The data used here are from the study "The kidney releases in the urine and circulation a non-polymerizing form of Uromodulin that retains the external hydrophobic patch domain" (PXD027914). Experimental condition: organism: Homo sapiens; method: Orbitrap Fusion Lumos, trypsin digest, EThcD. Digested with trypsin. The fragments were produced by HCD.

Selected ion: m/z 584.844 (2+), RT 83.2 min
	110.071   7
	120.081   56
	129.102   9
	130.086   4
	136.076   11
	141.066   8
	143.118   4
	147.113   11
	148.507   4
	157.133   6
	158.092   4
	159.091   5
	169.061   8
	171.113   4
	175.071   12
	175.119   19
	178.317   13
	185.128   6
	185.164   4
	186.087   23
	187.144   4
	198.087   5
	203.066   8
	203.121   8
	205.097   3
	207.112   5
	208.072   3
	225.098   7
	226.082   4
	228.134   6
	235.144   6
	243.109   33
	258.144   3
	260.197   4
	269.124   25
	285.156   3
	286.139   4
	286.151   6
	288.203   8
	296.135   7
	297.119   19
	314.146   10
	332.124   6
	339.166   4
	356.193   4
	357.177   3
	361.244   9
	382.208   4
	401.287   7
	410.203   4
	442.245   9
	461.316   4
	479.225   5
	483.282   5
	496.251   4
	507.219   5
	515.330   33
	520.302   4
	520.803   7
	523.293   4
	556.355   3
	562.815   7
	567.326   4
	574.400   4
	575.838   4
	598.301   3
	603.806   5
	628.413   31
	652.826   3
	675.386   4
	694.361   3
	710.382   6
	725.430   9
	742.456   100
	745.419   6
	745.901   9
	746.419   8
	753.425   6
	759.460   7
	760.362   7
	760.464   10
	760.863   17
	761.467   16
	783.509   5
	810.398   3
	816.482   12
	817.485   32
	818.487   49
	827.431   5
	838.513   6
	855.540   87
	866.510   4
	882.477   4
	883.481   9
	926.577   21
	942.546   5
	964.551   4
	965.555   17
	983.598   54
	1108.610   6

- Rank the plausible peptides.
  1. ANGALNLNLIR: almost certain

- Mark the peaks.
  int(AL-CO) = 157.133 | a(2) = 158.092 | b(2)-NH3 = 169.061 | y(1) = 175.119 | int(AL) = 185.128 | b(2) = 186.087 | b(3)-H2O = 225.098 | b(3)-NH3 = 226.082 | int(LN) = 228.134 | b(3) = 243.109 | a(4) = 286.151 | y(2) = 288.203 | b(4)-H2O = 296.135 | b(4)-NH3 = 297.119 | b(4) = 314.146 | int(NGAL) = 356.193 | y(3) = 401.287 | b(5)-NH3 = 410.203 | y(4) = 515.330 | prec-H2O 2+ = 575.838 | y(5) = 628.413 | y(6)-NH3 = 725.430 | y(6) = 742.456 | y(7)-NH3 = 838.513 | y(7) = 855.540 | y(8) = 926.577 | y(9) = 983.598

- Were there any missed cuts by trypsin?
  Count: 0.

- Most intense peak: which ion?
  Identity of m/z 742.456: y(6) - the last 6 residues (NLNLIR), charge 1+.